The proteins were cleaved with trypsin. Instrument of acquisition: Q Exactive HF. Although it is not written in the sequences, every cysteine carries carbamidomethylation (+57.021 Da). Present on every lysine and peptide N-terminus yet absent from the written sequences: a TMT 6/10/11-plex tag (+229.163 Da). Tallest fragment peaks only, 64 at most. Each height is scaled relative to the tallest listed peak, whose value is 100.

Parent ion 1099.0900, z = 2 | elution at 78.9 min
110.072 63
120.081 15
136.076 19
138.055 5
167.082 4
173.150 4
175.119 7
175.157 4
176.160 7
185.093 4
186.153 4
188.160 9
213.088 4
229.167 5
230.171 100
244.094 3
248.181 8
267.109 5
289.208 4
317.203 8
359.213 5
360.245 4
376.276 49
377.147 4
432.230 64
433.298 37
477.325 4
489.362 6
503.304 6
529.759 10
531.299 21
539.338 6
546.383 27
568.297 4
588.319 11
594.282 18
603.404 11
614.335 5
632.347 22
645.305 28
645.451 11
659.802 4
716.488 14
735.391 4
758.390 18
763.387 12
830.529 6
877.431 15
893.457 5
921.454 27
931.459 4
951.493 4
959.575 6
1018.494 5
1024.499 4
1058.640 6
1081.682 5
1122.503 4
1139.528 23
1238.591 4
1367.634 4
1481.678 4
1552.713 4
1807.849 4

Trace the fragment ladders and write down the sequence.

Converting the precursor at m/z 1099.0900 (2+) to neutral mass gives 2196.165 Da.

y series, read from the C-terminus, beginning at water plus a proton (19.018):
y1 376.276: +357.258 = K(+229.16)
y2 433.298: +57.022 = G
y3 546.383: +113.085 = L/I
y4 645.451: +99.068 = V
y5 716.488: +71.037 = A
y6 830.529: +114.041 = N
y7 959.575: +129.046 = E
y8 1058.640: +99.065 = V
What is left from the last y ion to MH+: 1138.53 = residues left unassigned

Start at 1.007 (a proton) and follow the b series from the N-terminus:
b1 317.203: +316.196 = S with the terminal +229.16
b2 432.230: +115.027 = D
b3 531.299: +99.069 = V
b4 632.347: +101.048 = T
b5 763.387: +131.040 = M
b6 877.431: +114.044 = N
b7 1024.499: +147.068 = F
b8 1139.528: +115.029 = D
b9 1238.591: +99.063 = V
b10 1367.634: +129.043 = E
b11 1481.678: +114.044 = N
b12 1552.713: +71.035 = A

Peptide match SDVTMNFDVENAVLGK; calc. mass 2196.150 Da. Telling L from I takes more than these masses.

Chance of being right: 99%
Annotation: 120.081 imm. F; 230.171 whole tag; 244.094 EN internal; 289.208 a1; 317.203 b1; 376.276 y1; 377.147 NFD internal; 432.230 b2; 433.298 y2; 503.304 a3; 531.299 b3; 546.383 y3; 614.335 b4-H2O; 632.347 b4; 645.451 y4; 716.488 y5; 735.391 a5; 763.387 b5; 830.529 y6; 877.431 b6; 959.575 y7; 1024.499 b7; 1058.640 y8; 1122.503 b8-NH3; 1139.528 b8; 1238.591 b9; 1367.634 b10; 1481.678 b11; 1552.713 b12